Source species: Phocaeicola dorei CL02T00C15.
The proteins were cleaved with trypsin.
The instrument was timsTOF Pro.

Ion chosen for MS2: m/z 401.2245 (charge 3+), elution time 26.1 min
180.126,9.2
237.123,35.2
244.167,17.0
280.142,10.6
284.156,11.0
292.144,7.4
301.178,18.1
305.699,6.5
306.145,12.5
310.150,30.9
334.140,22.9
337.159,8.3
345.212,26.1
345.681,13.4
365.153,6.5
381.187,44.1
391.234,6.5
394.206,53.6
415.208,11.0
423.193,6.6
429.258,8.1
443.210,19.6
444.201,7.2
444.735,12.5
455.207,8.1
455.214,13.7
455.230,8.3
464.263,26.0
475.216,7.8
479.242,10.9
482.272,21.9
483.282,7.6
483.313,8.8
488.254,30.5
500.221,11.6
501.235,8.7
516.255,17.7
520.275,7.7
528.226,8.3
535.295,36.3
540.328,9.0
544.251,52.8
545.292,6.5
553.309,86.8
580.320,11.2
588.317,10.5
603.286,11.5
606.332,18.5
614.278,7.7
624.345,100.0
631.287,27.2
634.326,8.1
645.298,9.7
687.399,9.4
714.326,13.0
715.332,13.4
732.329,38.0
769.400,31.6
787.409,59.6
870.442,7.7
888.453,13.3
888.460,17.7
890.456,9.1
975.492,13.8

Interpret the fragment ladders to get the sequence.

Neutral mass 1200.652 Da (precursor m/z 401.2245, 3+).

From the C-terminus, the y series, with water plus one proton (19.018) as its origin:
y2 244.167: +225.149 = a gap (could be K + P, in either order)
y3 345.212: +101.045 = T
y4 482.272: +137.060 = H
y5 553.309: +71.037 = A
y6 624.345: +71.036 = A
y7 787.409: +163.064 = Y
y8 888.460: +101.051 = T
y9 975.492: +87.032 = S
MH+ minus the last y ion: 226.17 = a mass that would fit L/I + L/I

Sequence with mass gaps: <226.17>STYAAHT<225.149>.

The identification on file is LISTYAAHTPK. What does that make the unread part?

226.17: LI, 226.168 by calculation
225.149: PK, 225.148 by calculation
Peptide mass: 1200.650 Da (calculated).

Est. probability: 0.99
Peaks accounted for: 244.167: y2; 345.212: y3; 482.272: y4; 553.309: y5; 624.345: y6; 787.409: y7; 394.206: y7(2+); 888.460: y8; 444.735: y8(2+); 975.492: y9; 488.254: y9(2+); 464.263: y4-18; 535.295: y5-18; 606.332: y6-18; 769.400: y7-18; 870.442: y8-18; 479.242: y9-18(2+); 280.142: int(AAH); 306.145: int(YAA); 310.150: int(AHT); 381.187: int(AAHT)